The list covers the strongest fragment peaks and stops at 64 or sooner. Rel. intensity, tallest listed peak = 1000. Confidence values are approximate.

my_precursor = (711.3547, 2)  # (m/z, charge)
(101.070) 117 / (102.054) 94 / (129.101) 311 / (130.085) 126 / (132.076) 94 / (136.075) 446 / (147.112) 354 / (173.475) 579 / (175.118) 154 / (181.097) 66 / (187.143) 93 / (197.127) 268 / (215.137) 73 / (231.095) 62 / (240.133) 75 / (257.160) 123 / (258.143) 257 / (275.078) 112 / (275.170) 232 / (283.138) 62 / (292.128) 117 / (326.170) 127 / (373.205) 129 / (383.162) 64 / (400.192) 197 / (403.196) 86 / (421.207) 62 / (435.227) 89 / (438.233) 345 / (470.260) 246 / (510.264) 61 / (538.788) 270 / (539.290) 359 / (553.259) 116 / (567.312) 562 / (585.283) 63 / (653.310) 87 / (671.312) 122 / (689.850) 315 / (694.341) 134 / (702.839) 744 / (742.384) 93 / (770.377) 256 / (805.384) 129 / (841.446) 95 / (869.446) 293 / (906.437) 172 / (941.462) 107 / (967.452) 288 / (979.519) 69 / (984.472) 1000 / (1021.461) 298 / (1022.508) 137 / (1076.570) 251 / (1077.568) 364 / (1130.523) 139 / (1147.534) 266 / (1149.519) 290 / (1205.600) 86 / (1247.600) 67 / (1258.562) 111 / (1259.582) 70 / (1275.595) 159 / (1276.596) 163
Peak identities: 984.472 b9, 702.839 precursor-NH3 2+, 136.075 immonium Y, 147.112 y1, 438.233 y3, 129.101 y1-H2O, 869.446 b8, 967.452 b9-NH3, 1147.534 b10, 258.143 y2-NH3, 770.377 b7, 470.260 internal-PSSVV, 275.170 y2, 400.192 b3, 1276.596 b11 isotope, 1275.595 b11, 1022.508 y9, 373.205 internal-SSVV, 130.085 y1-NH3, 257.160 y2-H2O, 671.312 b6, 292.128 internal-YQ, 101.070 immonium Q, 553.259 y4, 1258.562 b11-NH3, 841.446 a8, 102.054 immonium E, 742.384 a7, 435.227 b8 2+, 1247.600 a11, 383.162 b3-NH3, 585.283 internal-PSSVVD, 421.207 y3-NH3
Proposed peptides:
* [+43.0058]-RAEPSSVVDYQK - 70%
* something unlisted - 30%

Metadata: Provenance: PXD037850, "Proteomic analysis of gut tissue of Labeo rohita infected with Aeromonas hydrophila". The sample was sourced from Labeo rohita. Sample conditions: material: intestine tissue; treatment: vehicle (PBS injection); time: 48 hours post infection. Proteolysis was carried out with trypsin. Spectra from Orbitrap Fusion, fragmentation method HCD.